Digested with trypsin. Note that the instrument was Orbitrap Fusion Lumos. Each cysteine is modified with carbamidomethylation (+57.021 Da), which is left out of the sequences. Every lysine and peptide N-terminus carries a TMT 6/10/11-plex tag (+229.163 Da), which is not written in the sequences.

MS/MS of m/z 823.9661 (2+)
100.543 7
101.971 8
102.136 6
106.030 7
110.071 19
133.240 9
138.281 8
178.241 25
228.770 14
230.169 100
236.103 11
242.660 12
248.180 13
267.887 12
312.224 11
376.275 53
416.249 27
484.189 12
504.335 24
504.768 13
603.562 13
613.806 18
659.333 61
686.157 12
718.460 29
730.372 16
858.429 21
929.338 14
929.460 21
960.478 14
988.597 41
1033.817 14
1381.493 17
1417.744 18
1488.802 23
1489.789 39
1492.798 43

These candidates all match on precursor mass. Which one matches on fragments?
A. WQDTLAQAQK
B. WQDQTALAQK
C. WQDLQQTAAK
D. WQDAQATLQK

D, peptide WQDAQATLQK. b and y ions matched: 5 for A, 5 for B, 4 for C and 9 for D.

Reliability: very high, 99%
Matched peaks: 230.169 [tag ion], 376.275 [y1], 416.249 [b1], 504.335 [y2], 659.333 [b3], 718.460 [y4], 730.372 [b4], 858.429 [b5], 929.460 [b6], 988.597 [y7]